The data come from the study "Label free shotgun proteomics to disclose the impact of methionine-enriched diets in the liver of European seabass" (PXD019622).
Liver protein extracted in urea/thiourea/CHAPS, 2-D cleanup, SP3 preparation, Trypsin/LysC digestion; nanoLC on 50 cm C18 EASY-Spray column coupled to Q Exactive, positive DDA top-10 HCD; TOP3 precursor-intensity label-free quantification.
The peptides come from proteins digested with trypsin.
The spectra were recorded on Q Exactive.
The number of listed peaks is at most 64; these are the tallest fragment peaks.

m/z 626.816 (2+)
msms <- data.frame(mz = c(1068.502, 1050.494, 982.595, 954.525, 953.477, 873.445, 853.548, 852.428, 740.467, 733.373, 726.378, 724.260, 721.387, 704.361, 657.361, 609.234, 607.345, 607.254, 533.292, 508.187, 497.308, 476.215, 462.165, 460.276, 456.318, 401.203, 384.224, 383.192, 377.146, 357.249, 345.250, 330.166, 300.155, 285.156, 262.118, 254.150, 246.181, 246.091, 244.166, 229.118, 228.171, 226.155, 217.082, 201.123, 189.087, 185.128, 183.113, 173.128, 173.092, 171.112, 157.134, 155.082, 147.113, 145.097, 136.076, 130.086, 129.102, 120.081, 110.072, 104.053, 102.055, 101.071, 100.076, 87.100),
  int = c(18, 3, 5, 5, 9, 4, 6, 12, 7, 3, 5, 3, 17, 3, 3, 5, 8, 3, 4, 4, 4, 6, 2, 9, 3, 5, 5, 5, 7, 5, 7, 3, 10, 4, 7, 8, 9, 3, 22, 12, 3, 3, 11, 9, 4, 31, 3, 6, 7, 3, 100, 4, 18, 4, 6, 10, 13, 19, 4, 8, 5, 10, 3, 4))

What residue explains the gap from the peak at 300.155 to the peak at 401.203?
A difference of 101.048 is observed; it matches threonine (T), residue mass 101.048.

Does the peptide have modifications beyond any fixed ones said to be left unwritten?
No modifications to list.

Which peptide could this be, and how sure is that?
ALDTMNFDVVK
Chance of being right: 0.99

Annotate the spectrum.
m/z 157.134: a2
m/z 185.128: b2
m/z 120.081: immonium F
m/z 147.113: y1
m/z 1068.502: y9
m/z 721.387: y6
m/z 129.102: y1-H2O
m/z 852.428: y7
m/z 229.118: int(LD)
m/z 217.082: int(DT)
m/z 300.155: b3
m/z 130.086: y1-NH3
m/z 953.477: y8
m/z 201.123: int(LD-CO)
m/z 460.276: y4
m/z 246.181: y2
m/z 607.345: y5
m/z 104.053: immonium M
m/z 345.250: y3
m/z 377.146: int(NFD)
m/z 262.118: int(NF)
m/z 476.215: int(NFDV)
m/z 401.203: b4
m/z 383.192: b4-H2O
m/z 508.187: int(MNFD)
m/z 189.087: int(DT-CO)
m/z 1050.494: y9-H2O
m/z 330.166: int(LDT)
m/z 228.171: y2-H2O
m/z 246.091: int(MN)
m/z 704.361: y6-NH3
m/z 462.165: int(DTMN)
Likely also present: ATVELNGIVIPK, 2+, precursor 627.38. Ions: b2 173.092, y2 244.166, y3 357.249, y4 456.318, y7 740.467, y8 853.548, y9 982.595